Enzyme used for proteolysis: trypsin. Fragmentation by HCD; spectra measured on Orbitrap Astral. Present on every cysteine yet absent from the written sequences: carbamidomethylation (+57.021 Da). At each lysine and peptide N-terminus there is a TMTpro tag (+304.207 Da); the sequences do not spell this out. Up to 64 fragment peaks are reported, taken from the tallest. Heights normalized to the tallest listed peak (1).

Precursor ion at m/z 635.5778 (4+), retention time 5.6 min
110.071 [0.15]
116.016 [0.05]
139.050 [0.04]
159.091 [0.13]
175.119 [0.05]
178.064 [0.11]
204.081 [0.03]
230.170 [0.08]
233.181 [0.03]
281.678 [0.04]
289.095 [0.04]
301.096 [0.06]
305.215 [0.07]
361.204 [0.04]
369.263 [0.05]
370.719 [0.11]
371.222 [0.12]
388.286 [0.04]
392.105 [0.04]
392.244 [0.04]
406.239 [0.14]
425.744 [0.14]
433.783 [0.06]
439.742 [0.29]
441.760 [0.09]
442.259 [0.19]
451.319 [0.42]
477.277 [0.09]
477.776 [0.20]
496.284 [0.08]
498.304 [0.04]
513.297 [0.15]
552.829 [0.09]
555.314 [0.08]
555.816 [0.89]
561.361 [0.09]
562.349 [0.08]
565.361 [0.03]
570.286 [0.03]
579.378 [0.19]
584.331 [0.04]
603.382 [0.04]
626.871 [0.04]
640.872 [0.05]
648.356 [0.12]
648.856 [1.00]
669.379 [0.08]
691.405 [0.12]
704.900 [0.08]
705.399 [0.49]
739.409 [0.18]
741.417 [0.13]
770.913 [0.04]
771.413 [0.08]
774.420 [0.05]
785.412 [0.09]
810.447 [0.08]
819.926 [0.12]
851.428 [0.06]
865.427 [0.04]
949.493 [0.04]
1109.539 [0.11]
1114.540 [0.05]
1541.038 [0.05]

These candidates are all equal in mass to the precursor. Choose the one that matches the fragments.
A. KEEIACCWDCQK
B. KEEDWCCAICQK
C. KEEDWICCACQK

Answer: C

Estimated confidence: high
Identified fragments: 159.09 imm W, 281.68 y2-NH3++, 289.10 int. CQ, 305.22 whole tag, 369.26 b1++, 392.11 int. CCA, 433.78 b2++, 451.32 y1, 498.30 b3++, 555.82 b4++, 562.35 y2-NH3, 579.38 y2, 648.86 b5++, 705.40 b6++, 739.41 y3, 785.41 b7++, 810.45 y4, 865.43 b8++